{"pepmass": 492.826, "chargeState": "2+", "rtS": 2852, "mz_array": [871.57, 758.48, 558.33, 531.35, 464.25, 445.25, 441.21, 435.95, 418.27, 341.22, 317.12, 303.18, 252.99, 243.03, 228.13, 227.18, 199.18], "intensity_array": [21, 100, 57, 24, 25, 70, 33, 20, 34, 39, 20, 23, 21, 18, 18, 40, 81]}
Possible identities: {"ILNLIASLK": 0.99}
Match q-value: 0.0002; Protein match: ABC transporter, ATP-binding protein (CT0326, Q8KFK0); Protein positions: 176-184; Protein's organism: Chlorobaculum tepidum; Observed mass: 983.637 Da; Order taken from the database: A6-K9
Peak assignments: a2 (199.18), b2 (227.18), internal LN (228.13), b3 (341.22), y4 (418.27), y5 (531.35), y7 (758.48)

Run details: The specimen is from Chlorobaculum tepidum TLS. Sample conditions: material: extracellular sulfur globules; time: 20 hours post incubation. Protease for the digest: trypsin. Fragmentation mode: HCD.